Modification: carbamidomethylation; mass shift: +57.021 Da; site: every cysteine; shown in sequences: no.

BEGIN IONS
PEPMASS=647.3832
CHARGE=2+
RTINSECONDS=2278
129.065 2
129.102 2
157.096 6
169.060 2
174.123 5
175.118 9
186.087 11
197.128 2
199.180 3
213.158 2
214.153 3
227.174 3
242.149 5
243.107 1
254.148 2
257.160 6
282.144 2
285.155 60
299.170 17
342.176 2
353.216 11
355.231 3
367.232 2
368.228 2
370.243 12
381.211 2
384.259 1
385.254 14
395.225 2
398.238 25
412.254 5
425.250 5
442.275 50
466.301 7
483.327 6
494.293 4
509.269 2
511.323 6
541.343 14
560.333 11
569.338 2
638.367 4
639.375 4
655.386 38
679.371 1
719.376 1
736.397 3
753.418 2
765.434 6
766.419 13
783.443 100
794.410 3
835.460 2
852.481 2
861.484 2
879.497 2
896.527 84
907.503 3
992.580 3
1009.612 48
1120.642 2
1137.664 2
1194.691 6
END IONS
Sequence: VGQLIQNVGPIR (0.99)
Molecular formula: C57H100N18O16
Precursor error: -3.6 ppm
Bond coverage: 10 of 11
Protein: N-acetyllactosaminide beta-1,3-N-acetylglucosaminyltransferase 3 (B3GNT3, Q9Y2A9)
Organism: Homo sapiens
Precursor neutral mass: 1292.752 Da
Fragment assignments:
m/z 129.10: a2
m/z 157.10: b2
m/z 175.12: y1
m/z 186.09: internal GQ
m/z 199.18: internal LI-CO
m/z 214.15: internal QL-CO
m/z 227.17: internal LI
m/z 242.15: internal QL
m/z 243.11: internal QN
m/z 254.15: internal VGP
m/z 257.16: a3
m/z 285.16: b3
m/z 299.17: internal GQL
m/z 342.18: internal QNV
m/z 355.23: internal QLI
m/z 367.23: internal VGPI
m/z 368.23: y3-NH3
m/z 370.24: a4
m/z 381.21: b4-NH3
m/z 385.25: y3
m/z 398.24: b4
m/z 412.25: internal GQLI
m/z 425.25: y4-NH3
m/z 442.28: y4
m/z 483.33: a5
m/z 494.29: b5-NH3
m/z 511.32: b5
m/z 541.34: y5
m/z 569.34: y10++
m/z 639.38: b6
m/z 655.39: y6
m/z 736.40: b7-NH3
m/z 753.42: b7
m/z 766.42: y7-NH3
m/z 783.44: y7
m/z 835.46: b8-NH3
m/z 879.50: y8-NH3
m/z 896.53: y8
m/z 992.58: y9-NH3
m/z 1009.61: y9
m/z 1120.64: y10-NH3
m/z 1137.66: y10
m/z 1194.69: y11

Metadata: Sample: Homo sapiens. The data were collected using HCD fragmentation.